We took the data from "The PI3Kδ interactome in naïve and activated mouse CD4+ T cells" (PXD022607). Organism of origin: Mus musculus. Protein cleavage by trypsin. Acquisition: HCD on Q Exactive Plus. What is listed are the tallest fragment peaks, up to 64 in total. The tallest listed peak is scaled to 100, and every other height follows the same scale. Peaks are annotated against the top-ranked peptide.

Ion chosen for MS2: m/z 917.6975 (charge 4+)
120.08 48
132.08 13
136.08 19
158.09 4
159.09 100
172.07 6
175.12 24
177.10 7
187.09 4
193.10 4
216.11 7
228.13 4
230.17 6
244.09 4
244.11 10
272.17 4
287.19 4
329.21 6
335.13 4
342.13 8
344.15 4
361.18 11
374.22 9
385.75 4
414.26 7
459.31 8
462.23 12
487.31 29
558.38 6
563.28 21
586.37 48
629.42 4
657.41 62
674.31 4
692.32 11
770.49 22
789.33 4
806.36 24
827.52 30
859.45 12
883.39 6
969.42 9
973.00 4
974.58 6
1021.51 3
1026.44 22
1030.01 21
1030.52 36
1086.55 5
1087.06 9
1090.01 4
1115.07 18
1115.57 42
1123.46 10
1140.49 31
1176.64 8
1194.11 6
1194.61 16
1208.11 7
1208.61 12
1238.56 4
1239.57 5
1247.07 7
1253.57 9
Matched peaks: y1 at 175.12, y3 at 361.18, y4 at 462.23, y5 at 563.28, y6 at 692.32, y7 at 806.36, y8 at 969.42, y9 at 1026.44, y10 at 1140.49, y11 at 1253.57, b1 at 287.19, b2 at 374.22, b3 at 487.31, b4 at 586.37, b5 at 657.41, b6 at 770.49, b7 at 827.52, b8 at 974.58, b10 at 1176.64, b15++ at 859.45, b18++ at 1030.01, b19++ at 1086.55, b20++ at 1115.07, b21++ at 1208.11, y1-NH3 at 158.09, y3-NH3 at 344.15, y6-H2O at 674.31, y7-NH3 at 789.33, y10-NH3 at 1123.46, b18-NH3++ at 1021.51, a3 at 459.31, a4 at 558.38, a5 at 629.42, internal NG at 172.07, internal GW-CO at 216.11, internal LN at 228.13, internal NE at 244.09, internal GW at 244.11, internal NGY at 335.13, internal PED at 342.13, imm(F) at 120.08, imm(Y) at 136.08, imm(W) at 159.09, whole tag at 230.17, b18++ M+1 at 1030.52, b19++ M+1 at 1087.06, b20++ M+1 at 1115.57, b21++ M+1 at 1208.61
Proposed sequence: [+229.1629]-GSLVALGFSDGQEARPEDIGWLNGYNETTGER
How sure: 0.99
Calculated monoisotopic mass: 3666.7753 Da
Precursor error: -3.9 ppm
Protein's organism: Mus musculus
Precursor neutral mass: 3666.761 Da
Order taken from the database: S9-D10, G11-R15, P16-D18, G30-E31